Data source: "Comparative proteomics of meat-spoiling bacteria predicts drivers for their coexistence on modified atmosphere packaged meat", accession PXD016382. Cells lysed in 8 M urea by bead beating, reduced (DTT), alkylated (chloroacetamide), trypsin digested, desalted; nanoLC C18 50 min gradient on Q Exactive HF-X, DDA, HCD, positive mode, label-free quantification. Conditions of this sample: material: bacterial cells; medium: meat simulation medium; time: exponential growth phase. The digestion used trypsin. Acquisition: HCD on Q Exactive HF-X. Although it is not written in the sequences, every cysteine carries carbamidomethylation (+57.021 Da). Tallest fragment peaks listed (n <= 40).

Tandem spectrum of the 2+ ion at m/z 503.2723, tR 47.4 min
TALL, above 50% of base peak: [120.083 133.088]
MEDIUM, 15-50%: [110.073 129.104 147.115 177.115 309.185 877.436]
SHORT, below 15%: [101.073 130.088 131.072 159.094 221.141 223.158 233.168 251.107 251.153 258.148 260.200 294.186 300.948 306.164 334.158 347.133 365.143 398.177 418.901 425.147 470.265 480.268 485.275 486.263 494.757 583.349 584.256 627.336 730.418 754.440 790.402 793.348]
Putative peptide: KSYFWFK (prob. 99%)
Modified residues: none | Elemental formula: C53H68N10O10 | Monoisotopic mass: 1004.5120 Da | Mass error: +17.9 ppm | Matched intensity: 43% | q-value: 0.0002 | Observed mass: 1004.530 Da
Fragment matches: 147.115 = y1; 294.186 = y2; 480.268 = y3; 627.336 = y4; 790.402 = y5; 877.436 = y6; 129.104 = y1-H2O; 130.088 = y1-NH3; 494.757 = prec-NH3^2; 398.177 = internal SYF; 584.256 = internal SYFW; 120.083 = immonium F; 159.094 = immonium W